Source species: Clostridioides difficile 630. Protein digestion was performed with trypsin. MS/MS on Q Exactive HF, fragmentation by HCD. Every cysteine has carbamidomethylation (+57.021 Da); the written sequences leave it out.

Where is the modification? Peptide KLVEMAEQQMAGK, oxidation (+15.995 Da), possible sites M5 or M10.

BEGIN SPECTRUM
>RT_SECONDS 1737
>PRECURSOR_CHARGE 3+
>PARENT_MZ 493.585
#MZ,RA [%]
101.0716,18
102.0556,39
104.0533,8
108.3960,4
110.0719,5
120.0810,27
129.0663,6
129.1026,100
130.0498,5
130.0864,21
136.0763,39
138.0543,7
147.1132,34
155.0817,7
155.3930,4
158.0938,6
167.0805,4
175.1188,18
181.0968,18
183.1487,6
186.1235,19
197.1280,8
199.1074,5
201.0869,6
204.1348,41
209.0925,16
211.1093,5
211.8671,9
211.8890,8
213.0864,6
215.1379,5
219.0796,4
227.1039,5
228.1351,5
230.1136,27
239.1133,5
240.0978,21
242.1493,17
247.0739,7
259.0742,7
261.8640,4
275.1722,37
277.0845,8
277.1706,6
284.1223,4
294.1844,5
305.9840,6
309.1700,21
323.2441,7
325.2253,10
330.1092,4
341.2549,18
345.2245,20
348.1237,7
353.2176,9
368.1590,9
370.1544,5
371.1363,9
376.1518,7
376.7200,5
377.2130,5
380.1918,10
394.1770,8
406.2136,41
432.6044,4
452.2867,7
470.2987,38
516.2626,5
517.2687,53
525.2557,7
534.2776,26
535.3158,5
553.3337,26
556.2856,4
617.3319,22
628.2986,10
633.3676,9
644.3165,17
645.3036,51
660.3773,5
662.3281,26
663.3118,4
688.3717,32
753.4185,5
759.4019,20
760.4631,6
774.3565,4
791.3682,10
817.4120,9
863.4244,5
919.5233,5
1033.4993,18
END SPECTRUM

Answer: M5 (KLVEM[Oxidation]AEQQMAGK). Ion evidence (y4 at 406.2136, y6 at 662.3281 and b6 at 688.3717) fits M5, not M10.

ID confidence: very high, 99%
Fragment matches:
  147.1132 y1
  204.1348 y2
  275.1722 y3
  406.2136 y4
  534.2776 y5
  662.3281 y6
  791.3682 y7
  341.2549 b3
  470.2987 b4
  617.3319 b5
  309.1700 b5++
  688.3717 b6
  817.4120 b7
  129.1026 y1-H2O
  130.0864 y1-NH3
  186.1235 y2-H2O
  645.3036 y6-NH3
  774.3565 y7-NH3
  323.2441 b3-H2O
  452.2867 b4-H2O
  553.3337 b5-CH4SO
  753.4185 b7-CH4SO
  660.3773 a6
  348.1237 internal EM[Oxidation]A
  376.1518 internal VEM[Oxidation]
  101.0716 imm. Q
  102.0556 imm. E
  104.0533 imm. M